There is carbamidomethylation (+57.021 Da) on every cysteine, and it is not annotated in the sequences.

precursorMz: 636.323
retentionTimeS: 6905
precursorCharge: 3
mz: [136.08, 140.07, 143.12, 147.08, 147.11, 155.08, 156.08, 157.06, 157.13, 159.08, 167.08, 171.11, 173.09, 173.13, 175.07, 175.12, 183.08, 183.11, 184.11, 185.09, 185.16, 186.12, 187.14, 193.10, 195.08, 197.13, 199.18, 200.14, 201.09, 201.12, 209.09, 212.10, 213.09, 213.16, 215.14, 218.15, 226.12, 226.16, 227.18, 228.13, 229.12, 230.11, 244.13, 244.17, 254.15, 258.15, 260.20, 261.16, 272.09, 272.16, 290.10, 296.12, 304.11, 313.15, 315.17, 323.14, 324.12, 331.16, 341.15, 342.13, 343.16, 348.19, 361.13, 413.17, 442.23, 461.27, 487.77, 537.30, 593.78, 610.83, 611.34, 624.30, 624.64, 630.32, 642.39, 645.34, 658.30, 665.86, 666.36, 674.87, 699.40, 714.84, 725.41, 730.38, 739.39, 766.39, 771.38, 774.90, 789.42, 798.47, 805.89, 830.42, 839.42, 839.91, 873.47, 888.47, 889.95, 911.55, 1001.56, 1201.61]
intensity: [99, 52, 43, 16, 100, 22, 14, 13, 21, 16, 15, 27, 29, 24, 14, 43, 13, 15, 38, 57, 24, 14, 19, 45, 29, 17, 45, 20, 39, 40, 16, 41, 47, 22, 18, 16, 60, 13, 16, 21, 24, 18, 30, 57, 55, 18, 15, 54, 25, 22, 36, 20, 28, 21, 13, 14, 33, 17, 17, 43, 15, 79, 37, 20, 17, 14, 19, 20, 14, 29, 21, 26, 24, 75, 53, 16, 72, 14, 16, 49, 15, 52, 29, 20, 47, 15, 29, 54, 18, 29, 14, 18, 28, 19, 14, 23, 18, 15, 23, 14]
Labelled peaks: 147.11 = y1; 348.19 = y3; 630.32 = p-H2O^3+; 658.30 = b11-H2O^2+; 261.16 = y2; 774.90 = y13^2+; 714.84 = b12-H2O^2+; 674.87 = y11^2+; 739.39 = y12^2+; 213.09 = b2-NH3; 342.13 = b3-NH3; 212.10 = b2-H2O; 244.13 = y2-NH3; 771.38 = b13-H2O^2+; 610.83 = y10^2+; 839.42 = y14^2+; 413.17 = b4-NH3; 730.38 = y12-H2O^2+; 537.30 = y9^2+; 487.77 = y8^2+; 889.95 = y15^2+; 230.11 = b2; 830.42 = y14-H2O^2+; 341.15 = b3-H2O; 331.16 = a3; 666.36 = y11-NH3^2+; 766.39 = y13-NH3^2+; 461.27 = y4; 593.78 = b10-H2O^2+; 665.86 = y11-H2O^2+; 315.17 = LSN internal
Top candidate: QTEAEQFVRDELLSNK
Match probability: 99%
Mods: none
Theoretical neutral mass: 1905.9432 Da
Explained intensity: 37%
Bonds covered: 12 of 15
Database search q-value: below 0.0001
Source protein: BEN domain-containing protein (CELE_F12F6.1, G5EE62)
Organism: Caenorhabditis elegans
Observed mass: 1905.947 Da
Order taken from the database: R9-L12

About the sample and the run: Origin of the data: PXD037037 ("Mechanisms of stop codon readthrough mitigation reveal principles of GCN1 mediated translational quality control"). The study's record names Caenorhabditis elegans and Homo sapiens. Cleavage enzyme: trypsin. The fragmentation method was HCD, and the measurements were made on Q Exactive HF.